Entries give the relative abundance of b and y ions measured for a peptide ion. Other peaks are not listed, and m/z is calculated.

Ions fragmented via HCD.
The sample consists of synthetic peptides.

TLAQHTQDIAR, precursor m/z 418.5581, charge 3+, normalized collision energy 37
175.119,45% = y1
215.139,15% = b2
246.156,16% = y2
276.150,2% = b5²⁺
286.176,1% = b3
359.240,70% = y3
420.720,32% = y7²⁺
474.267,26% = y4
484.749,1% = y8²⁺
520.268,5% = y9²⁺
551.294,1% = b5
576.810,1% = y10²⁺
602.326,42% = y5
652.341,1% = b6
703.373,100% = y6
780.400,1% = b7
840.432,47% = y7
968.491,2% = y8
1039.528,1% = y9

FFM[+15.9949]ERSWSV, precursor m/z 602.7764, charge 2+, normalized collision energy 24
118.086,13% = y1
205.118,68% = y2
295.144,39% = b2
391.198,4% = y3
442.180,11% = b3
455.708,9% = y7²⁺
478.230,4% = y4
500.721,22% = b7²⁺
529.242,37% = y8²⁺
544.237,44% = b8²⁺
634.331,8% = y5
727.323,11% = b5
763.373,37% = y6
814.355,15% = b6
910.409,100% = y7
1000.435,71% = b7
1057.477,18% = y8
1087.467,22% = b8

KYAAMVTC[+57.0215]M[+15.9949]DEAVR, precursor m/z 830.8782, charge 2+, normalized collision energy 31
175.119,30% = y1
274.187,5% = y2
292.166,22% = b2
345.224,11% = y3
363.203,24% = b3
434.240,32% = b4
474.267,41% = y4
565.280,28% = b5
589.294,9% = y5
664.349,34% = b6
685.299,4% = y12²⁺
736.329,7% = y6
765.396,8% = b7
896.360,21% = y7
997.408,100% = y8
1096.476,59% = y9
1187.489,6% = b10
1227.517,39% = y10
1298.554,36% = y11
1369.591,43% = y12
1532.654,19% = y13

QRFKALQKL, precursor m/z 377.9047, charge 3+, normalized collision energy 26
132.102,66% = y1
251.173,6% = y4²⁺
260.197,59% = y2
280.669,8% = b4²⁺
285.167,22% = b2
286.692,6% = y5²⁺
316.187,39% = b5²⁺
372.729,26% = b6²⁺
388.255,27% = y3
432.235,21% = b3
436.759,23% = b7²⁺
500.806,100% = b8²⁺
560.330,62% = b4
572.377,42% = y5
631.367,20% = b5
744.452,21% = b6
872.510,33% = b7

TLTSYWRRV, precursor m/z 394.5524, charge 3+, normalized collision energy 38
118.086,61% = y1
215.139,40% = b2
274.187,28% = y2
308.688,9% = y4²⁺
390.219,16% = y5²⁺
430.288,6% = y3
433.735,43% = y6²⁺
484.259,100% = y7²⁺
540.801,22% = y8²⁺
779.431,6% = y5

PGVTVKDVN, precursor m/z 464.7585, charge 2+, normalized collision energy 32
133.061,37% = y1
155.081,100% = b2
232.129,6% = y2
254.150,27% = b3
338.187,2% = y6²⁺
347.156,1% = y3
349.198,27% = b7²⁺
355.198,13% = b4
398.732,12% = b8²⁺
454.266,8% = b5
475.251,39% = y4
574.320,18% = y5
675.367,34% = y6
697.388,14% = b7
774.436,9% = y7
796.456,8% = b8
831.457,30% = y8

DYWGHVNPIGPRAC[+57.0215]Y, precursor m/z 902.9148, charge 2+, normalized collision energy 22
279.098,4% = b2
342.112,4% = y2
465.177,8% = b3
522.198,6% = b4
642.319,46% = y11²⁺
659.257,49% = b5
666.303,26% = y5
670.830,41% = y12²⁺
696.844,7% = b12²⁺
723.324,69% = y6
732.363,14% = b13²⁺
758.326,90% = b6
763.870,74% = y13²⁺
812.378,43% = b14²⁺
836.408,6% = y7
845.401,76% = y14²⁺
872.369,83% = b7
933.461,100% = y8
1047.504,93% = y9
1082.505,42% = b9
1139.527,14% = b10
1146.572,28% = y10
1283.631,6% = y11
1340.653,9% = y12

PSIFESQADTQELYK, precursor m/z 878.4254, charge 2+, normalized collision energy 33
147.113,20% = y1
185.092,100% = b2
298.176,67% = b3
310.176,36% = y2
423.260,21% = y3
445.245,19% = b4
552.303,22% = y4
574.287,19% = b5
661.319,7% = b6
680.361,13% = y5
781.409,34% = y6
789.378,6% = b7
860.415,6% = b8
896.436,28% = y7
967.473,44% = y8
975.442,9% = b9
1095.532,14% = y9
1182.564,58% = y10
1311.606,34% = y11
1333.591,5% = b12
1446.675,2% = b13
1458.675,41% = y12
1571.759,8% = y13
1658.791,7% = y14

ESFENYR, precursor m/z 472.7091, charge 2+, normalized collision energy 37
175.119,51% = y1
217.082,5% = b2
338.182,48% = y2
364.150,2% = b3
364.672,2% = y5²⁺
452.225,97% = y3
581.268,100% = y4
728.336,39% = y5
815.368,14% = y6

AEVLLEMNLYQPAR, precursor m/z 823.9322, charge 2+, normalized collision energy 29
175.119,15% = y1
201.087,52% = b2
300.155,80% = b3
343.209,83% = y3
413.239,33% = b4
471.267,36% = y4
526.324,13% = b5
634.331,43% = y5
655.366,16% = b6
747.415,20% = y6
786.407,5% = b7
861.458,46% = y7
900.450,5% = b8
992.498,63% = y8
1013.534,10% = b9
1121.541,100% = y9
1176.597,13% = b10
1234.625,65% = y10
1347.709,20% = y11
1446.777,3% = y12

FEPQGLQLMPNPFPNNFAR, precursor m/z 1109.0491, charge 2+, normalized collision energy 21
175.119,3% = y1
672.335,6% = b6
718.363,15% = y6
800.394,5% = b7
913.478,13% = b8
962.484,14% = y8
970.994,100% = y17²⁺
1044.518,33% = b9
1173.580,50% = y10
1255.614,6% = b11
1304.620,16% = y11
1417.704,11% = y12
1499.735,8% = b13
1545.763,9% = y13

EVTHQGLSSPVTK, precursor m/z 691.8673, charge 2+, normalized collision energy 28
147.113,23% = y1
229.118,9% = b2
248.160,58% = y2
347.229,4% = y3
444.282,38% = y4
467.225,25% = b4
518.757,5% = b10²⁺
527.288,76% = y10²⁺
531.314,15% = y5
577.812,100% = y11²⁺
595.283,37% = b5
618.346,24% = y6
618.815,6% = b12²⁺
627.346,16% = y12²⁺
652.305,5% = b6
731.430,9% = y7
765.389,17% = b7
788.451,75% = y8
852.421,8% = b8
916.510,48% = y9
939.453,17% = b9
1053.569,20% = y10
1135.574,28% = b11
1154.616,11% = y11
1236.622,9% = b12